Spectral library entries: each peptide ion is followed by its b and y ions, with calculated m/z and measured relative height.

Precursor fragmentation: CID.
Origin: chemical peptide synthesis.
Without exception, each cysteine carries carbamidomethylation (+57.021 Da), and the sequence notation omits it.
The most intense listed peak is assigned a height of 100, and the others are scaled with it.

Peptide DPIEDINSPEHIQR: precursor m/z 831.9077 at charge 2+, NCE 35
303.1775 2.0 y2
326.1711 2.0 b3
416.2616 2.0 y3
455.2137 6.0 b4
547.2911 1.0 y9(2+)
553.3205 7.0 y4
570.2406 7.0 b5
604.8046 3.0 y10(2+)
669.3259 6.0 y11(2+)
682.3631 2.0 y5
683.3246 8.0 b6
725.8679 5.0 y12(2+)
774.3943 100.0 y13(2+)
779.4158 23.0 y6
797.3676 5.0 b7
866.4479 17.0 y7
884.3996 6.0 b8
980.4908 20.0 y8
981.4524 5.0 b9
1093.5748 11.0 y9
1110.4950 2.0 b10
1208.6018 11.0 y10
1247.5538 3.0 b11
1337.6444 8.0 y11
1360.6379 5.0 b12
1488.6965 3.0 b13

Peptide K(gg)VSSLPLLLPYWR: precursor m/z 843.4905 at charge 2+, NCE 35
342.2136 8.0 b2
429.2456 3.0 b3
516.2776 3.0 b4
524.2616 2.0 y3
621.3143 100.0 y4
629.3617 50.0 b5
722.4216 2.0 y12(2+)
726.4145 2.0 b6
734.3984 34.0 y5
756.4347 1.0 b12(2+)
847.4825 1.0 y6
952.5826 24.0 b8
960.5665 3.0 y7
1057.6193 89.0 y8
1065.6666 66.0 b9
1162.7194 1.0 b10
1170.7034 7.0 y9
1257.7354 8.0 y10
1344.7675 26.0 y11
1443.8358 3.0 y12
1511.8621 3.0 b12

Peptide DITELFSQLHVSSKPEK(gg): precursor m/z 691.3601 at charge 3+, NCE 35
229.1183 4.0 b2
261.1557 1.0 y1
330.1660 4.0 b3
444.7429 1.0 y7(2+)
459.2086 7.0 b4
487.2511 3.0 y3
513.2723 6.0 y8(2+)
569.8144 12.0 y9(2+)
572.2926 13.0 b5
592.8010 3.0 b10(2+)
615.3461 48.0 y4
633.8437 18.0 y10(2+)
642.3351 3.0 b11(2+)
677.3597 31.0 y11(2+)
702.3781 3.0 y5
719.3610 7.0 b6
750.8939 100.0 y12(2+)
789.4101 7.0 y6
793.4147 1.0 b14(2+)
806.3931 4.0 b7
807.4359 41.0 y13(2+)
871.9572 16.0 y14(2+)
888.4785 3.0 y7
906.4623 4.0 b16(2+)
922.4811 61.0 y15(2+)
934.4517 3.0 b8
1047.5356 2.0 b9

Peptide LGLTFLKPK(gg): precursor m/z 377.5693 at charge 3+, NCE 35
171.1128 6.0 b2
179.6079 2.0 y2(2+)
243.6554 1.0 y3(2+)
261.1557 3.0 y1
284.1969 2.0 b3
300.1974 3.0 y4(2+)
358.2085 100.0 y2
385.2445 3.0 b4
387.2496 1.0 b7(2+)
424.2554 9.0 y6(2+)
480.7975 10.0 y7(2+)
486.3035 14.0 y3
509.3082 72.0 y8(2+)
532.3130 5.0 b5
599.3875 10.0 y4
645.3970 2.0 b6
746.4559 5.0 y5

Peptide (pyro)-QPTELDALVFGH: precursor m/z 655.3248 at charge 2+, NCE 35
213.0982 9.0 y2
310.1397 2.0 b3
360.1666 76.0 y3
439.1823 19.0 b4
459.2350 65.0 y4
551.2824 9.0 y10(2+)
552.2664 28.0 b5
572.3191 23.0 y5
643.3562 14.0 y6
667.2933 8.0 b6
738.3304 34.0 b7
758.3832 49.0 y7
851.4146 63.0 b8
871.4672 27.0 y8
950.4829 100.0 b9
1000.5098 2.0 y9
1097.5514 16.0 b10
1154.5729 2.0 b11

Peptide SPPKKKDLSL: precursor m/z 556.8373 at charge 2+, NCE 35
185.0921 13.4 b2
219.1339 10.4 y2
282.1448 3.0 b3
332.2180 3.0 y3
410.2398 4.5 b4
416.2686 3.0 y7(2+)
447.7740 34.3 b8(2+)
464.7949 100.0 y8(2+)
491.2900 49.2 b9(2+)
513.3213 59.7 y9(2+)
538.3348 22.4 b5
575.3399 11.9 y5
666.4297 7.5 b6
703.4349 25.4 y6
781.4567 10.4 b7
831.5298 31.3 y7
894.5407 11.9 b8
928.5826 86.6 y8